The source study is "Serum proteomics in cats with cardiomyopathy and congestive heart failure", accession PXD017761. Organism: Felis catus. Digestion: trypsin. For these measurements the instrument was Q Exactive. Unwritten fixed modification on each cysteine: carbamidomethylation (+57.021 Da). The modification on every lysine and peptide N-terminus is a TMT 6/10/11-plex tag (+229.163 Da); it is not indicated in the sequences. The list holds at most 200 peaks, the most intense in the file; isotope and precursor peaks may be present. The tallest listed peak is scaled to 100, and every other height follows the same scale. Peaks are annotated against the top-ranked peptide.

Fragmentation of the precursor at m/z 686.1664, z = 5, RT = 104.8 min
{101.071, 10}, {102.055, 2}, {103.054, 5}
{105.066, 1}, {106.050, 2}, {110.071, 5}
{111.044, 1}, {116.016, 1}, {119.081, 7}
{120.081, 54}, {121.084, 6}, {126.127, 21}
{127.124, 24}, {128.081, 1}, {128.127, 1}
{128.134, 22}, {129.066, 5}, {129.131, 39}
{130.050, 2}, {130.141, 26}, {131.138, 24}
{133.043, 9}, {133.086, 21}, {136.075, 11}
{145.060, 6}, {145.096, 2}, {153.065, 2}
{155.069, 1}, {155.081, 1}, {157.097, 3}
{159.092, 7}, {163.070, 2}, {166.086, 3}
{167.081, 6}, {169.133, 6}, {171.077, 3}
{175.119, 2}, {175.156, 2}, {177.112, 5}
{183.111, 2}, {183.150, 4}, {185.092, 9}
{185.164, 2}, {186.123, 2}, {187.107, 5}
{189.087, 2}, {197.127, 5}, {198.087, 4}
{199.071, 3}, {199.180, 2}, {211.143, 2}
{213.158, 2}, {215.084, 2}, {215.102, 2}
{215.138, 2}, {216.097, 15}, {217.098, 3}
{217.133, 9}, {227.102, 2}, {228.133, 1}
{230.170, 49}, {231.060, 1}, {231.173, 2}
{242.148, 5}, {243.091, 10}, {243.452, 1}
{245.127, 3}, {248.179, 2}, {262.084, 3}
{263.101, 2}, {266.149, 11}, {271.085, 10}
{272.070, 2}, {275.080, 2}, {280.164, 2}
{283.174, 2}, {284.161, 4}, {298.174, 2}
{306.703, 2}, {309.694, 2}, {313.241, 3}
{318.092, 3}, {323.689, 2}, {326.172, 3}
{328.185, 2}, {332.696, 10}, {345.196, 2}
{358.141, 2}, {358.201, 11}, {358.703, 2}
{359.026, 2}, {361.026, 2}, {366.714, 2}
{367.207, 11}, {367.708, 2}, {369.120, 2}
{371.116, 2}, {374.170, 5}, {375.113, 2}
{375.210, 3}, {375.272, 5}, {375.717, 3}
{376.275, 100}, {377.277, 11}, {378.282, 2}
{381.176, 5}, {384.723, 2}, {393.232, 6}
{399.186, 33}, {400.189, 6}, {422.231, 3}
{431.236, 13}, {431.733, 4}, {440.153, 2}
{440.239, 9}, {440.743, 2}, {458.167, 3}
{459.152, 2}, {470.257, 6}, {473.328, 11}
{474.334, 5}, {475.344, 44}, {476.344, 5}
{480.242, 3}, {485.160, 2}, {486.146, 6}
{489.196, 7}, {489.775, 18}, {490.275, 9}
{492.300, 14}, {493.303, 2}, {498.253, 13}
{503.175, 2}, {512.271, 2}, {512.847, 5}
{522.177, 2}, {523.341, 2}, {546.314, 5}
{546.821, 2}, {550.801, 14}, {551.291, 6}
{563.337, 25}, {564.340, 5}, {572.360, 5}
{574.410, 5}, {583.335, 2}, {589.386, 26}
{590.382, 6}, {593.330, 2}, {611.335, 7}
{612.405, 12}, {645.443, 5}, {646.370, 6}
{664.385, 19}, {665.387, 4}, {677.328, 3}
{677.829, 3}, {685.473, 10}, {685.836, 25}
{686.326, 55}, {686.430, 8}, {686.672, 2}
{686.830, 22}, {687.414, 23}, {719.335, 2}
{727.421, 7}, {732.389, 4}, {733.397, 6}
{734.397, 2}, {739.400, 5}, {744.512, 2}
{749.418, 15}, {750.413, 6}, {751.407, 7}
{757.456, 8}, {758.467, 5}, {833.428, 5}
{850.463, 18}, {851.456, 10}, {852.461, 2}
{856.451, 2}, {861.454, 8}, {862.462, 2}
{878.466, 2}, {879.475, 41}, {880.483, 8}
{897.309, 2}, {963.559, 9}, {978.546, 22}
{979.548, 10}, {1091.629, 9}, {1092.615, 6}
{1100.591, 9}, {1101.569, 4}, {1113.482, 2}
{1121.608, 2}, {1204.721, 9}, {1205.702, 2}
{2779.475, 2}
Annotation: 376.28 (y1), 475.34 (y2), 589.39 (y3), 749.42 (y4), 375.21 (y4^2+), 850.46 (y5), 393.23 (b1), 492.30 (b2), 563.34 (b3), 664.39 (b4), 879.48 (b6), 978.55 (b7), 1091.63 (b8), 1204.72 (b9), 572.36 (y3-NH3), 732.39 (y4-NH3), 833.43 (y5-NH3), 1092.62 (y7-H2O), 646.37 (b4-H2O), 145.06 (internal GS), 157.10 (internal PS-CO), 167.08 (internal PS-H2O), 171.08 (internal TS-H2O), 183.15 (internal LP-CO), 185.09 (internal PS), 185.16 (internal VL-CO), 187.11 (internal SV), 189.09 (internal TS), 197.13 (internal LT-H2O), 198.09 (internal SQ-H2O), 211.14 (internal LP), 213.16 (internal VL), 215.10 (internal VD), 215.14 (internal LT), 216.10 (internal SQ), 228.13 (internal QV), 231.06 (internal DD), 242.15 (internal LQ), 262.08 (internal TC), 263.10 (internal DF), 266.15 (internal PSV-H2O), 275.08 (internal CN), 280.16 (internal LPS-H2O), 284.16 (internal PSV), 298.17 (internal LPS), 318.09 (internal SDD), 328.19 (internal DVL), 375.11 (internal GSDD), 399.19 (internal PSVD), 498.25 (internal PSVDV), 611.34 (internal PSVDVL), 101.07 (imm Q), 120.08 (imm F), 133.04 (imm C(cam)), 136.08 (imm Y), 230.17 (whole tag), 126.13 (reporter), 127.12 (reporter), 128.13 (reporter), 128.13 (reporter), 129.13 (reporter), 130.14 (reporter), 131.14 (reporter), 121.08 (imm F iso1), 217.10 (internal SQ iso1), 231.17 (whole tag iso1), 377.28 (y1 iso1), 378.28 (y1 iso2), 400.19 (internal PSVD iso1), 476.34 (y2 iso1), 493.30 (b2 iso1), 564.34 (b3 iso1), 665.39 (b4 iso1), 880.48 (b6 iso1), 979.55 (b7 iso1)
Shortlist:
1) YVATSQVLLPSVDVLQGSDDFLTCNVK [99%]
Modified residues: only the fixed ones | Formula: C147[13C]8H250N34[15N]2O48S | Monoisotopic mass: 3425.8158 Da | Explained intensity: 58% | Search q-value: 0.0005 | Source protein: Ig-like domain-containing protein (A0ABI7Y275) | Position in protein: 42-68 | Protein's organism: Felis catus | Measured neutral mass: 3425.796 Da